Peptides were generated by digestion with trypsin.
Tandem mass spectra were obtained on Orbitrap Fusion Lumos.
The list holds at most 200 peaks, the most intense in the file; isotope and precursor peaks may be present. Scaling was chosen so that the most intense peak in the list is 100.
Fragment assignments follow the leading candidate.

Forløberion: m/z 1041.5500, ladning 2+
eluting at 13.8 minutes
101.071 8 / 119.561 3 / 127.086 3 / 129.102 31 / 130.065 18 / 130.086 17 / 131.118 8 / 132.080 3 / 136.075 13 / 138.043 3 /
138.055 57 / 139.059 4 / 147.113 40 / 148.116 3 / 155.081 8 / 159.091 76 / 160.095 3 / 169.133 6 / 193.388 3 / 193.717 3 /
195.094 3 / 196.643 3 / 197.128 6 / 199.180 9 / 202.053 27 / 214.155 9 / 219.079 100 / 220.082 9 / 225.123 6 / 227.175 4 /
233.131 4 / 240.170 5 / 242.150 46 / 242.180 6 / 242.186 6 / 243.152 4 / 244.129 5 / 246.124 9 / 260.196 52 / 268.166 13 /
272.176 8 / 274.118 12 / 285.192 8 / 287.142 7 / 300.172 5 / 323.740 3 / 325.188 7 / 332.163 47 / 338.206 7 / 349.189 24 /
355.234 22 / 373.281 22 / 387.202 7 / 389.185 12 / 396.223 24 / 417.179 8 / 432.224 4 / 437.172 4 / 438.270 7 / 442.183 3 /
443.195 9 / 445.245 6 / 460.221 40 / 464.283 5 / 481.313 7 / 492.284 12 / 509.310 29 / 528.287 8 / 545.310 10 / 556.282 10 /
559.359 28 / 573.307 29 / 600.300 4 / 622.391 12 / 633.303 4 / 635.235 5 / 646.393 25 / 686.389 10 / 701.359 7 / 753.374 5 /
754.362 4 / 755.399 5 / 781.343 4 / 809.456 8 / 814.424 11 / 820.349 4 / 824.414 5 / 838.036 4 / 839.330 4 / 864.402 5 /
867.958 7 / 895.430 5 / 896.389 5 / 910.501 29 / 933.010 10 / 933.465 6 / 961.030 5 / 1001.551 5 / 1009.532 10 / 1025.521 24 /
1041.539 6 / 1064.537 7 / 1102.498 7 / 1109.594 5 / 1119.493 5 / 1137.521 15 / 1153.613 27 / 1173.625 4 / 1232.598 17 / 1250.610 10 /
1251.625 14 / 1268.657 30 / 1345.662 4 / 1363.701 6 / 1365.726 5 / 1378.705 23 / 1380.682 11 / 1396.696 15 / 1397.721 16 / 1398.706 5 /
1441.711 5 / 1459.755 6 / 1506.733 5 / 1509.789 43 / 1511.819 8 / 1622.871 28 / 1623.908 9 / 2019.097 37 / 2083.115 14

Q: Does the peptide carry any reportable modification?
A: Yes, list oxidation on M2.

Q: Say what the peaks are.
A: [(147.113, "y1"), (260.196, "y2"), (373.281, "y3"), (559.359, "y4"), (646.393, "y5"), (809.456, "y6"), (910.501, "y7"), (1025.521, "y8"), (1153.613, "y9"), (1268.657, "y10"), (1396.696, "y11"), (1509.789, "y12"), (755.399, "y12 2+"), (1622.871, "y13"), (219.079, "b2"), (332.163, "b3"), (460.221, "b4"), (573.307, "b5"), (686.389, "b6"), (129.102, "y1-H2O"), (130.086, "y1-NH3"), (242.186, "y2-H2O"), (1251.625, "y10-NH3"), (1378.705, "y11-H2O"), (155.081, "b2-CH4SO"), (268.166, "b3-CH4SO"), (396.223, "b4-CH4SO"), (443.195, "b4-NH3"), (509.310, "b5-CH4SO"), (556.282, "b5-NH3"), (622.391, "b6-CH4SO"), (753.374, "b13-H2O 2+"), (432.224, "a4"), (545.310, "a5"), (199.180, "internal LL-CO"), (214.155, "internal LQ-CO"), (227.175, "internal LL"), (242.150, "internal LQ"), (244.129, "internal DK"), (246.124, "internal SW-CO"), (272.176, "internal WL-CO"), (274.118, "internal SW"), (300.172, "internal WL"), (355.234, "internal LQL"), (387.202, "internal SWL"), (389.185, "internal M[+15.9949]LQ"), (101.071, "Imm-Q"), (136.075, "Imm-Y"), (159.091, "Imm-W"), (148.116, "y1 M+1"), (160.095, "Imm-W M+1"), (220.082, "b2 M+1"), (243.152, "internal LQ M+1")]

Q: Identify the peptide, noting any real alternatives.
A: AM[+15.9949]LQLLQDKDTYSWLLK, 99%

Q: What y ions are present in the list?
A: y1, y2, y3, y4, y5, y6, y7, y8, y9, y10, y11, y12 and y13.